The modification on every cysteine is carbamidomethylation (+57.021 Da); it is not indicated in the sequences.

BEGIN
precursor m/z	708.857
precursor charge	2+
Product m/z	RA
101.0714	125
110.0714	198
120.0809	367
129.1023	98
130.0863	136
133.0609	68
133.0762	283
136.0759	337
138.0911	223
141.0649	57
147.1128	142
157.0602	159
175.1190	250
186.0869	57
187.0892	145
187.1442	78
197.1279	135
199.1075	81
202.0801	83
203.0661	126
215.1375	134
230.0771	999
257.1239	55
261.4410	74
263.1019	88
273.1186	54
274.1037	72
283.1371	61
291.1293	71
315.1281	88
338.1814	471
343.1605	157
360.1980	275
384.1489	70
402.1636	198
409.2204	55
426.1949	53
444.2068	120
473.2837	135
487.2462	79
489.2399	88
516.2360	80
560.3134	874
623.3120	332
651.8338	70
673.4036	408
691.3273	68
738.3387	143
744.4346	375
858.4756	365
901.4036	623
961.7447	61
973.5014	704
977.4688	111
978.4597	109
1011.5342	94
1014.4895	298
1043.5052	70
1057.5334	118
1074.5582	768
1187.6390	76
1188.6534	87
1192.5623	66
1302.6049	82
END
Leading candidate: NN(deam)LTDNAISIGQR
Estimated confidence: 60%
Alternatives: N(deam)NLTDNAISIGQR (confidence 40%)
Assignments for the leading candidate: 175.1190 y1 | 360.1980 y3 | 473.2837 y4 | 560.3134 y5 | 673.4036 y6 | 744.4346 y7 | 858.4756 y8 | 973.5014 y9 | 1074.5582 y10 | 1187.6390 y11 | 651.8338 y12^2 | 230.0771 b2 | 343.1605 b3 | 444.2068 b4 | 426.1949 b4-H2O | 202.0801 a2 | 186.0869 internal NA | 187.1442 internal LT-CO | 197.1279 internal LT-H2O | 215.1375 internal LT | 402.1636 internal TDNA | 101.0714 imm Q

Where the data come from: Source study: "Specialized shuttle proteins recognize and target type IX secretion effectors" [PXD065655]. Taxonomy: Flavobacterium johnsoniae. Conditions of this sample: strain: CJ1827 (streptomycin-resistant derivative of ATCC 17061); material: cell lysate; medium: Casitone Yeast Extract (CYE); extract: anti-GFP co-immunoprecipitation after DSSO cross-linking. Digestion protease: trypsin. Run on Q Exactive Plus. The peak lists were processed by MaxQuant, which moves fragments of known charge to their 1+ m/z.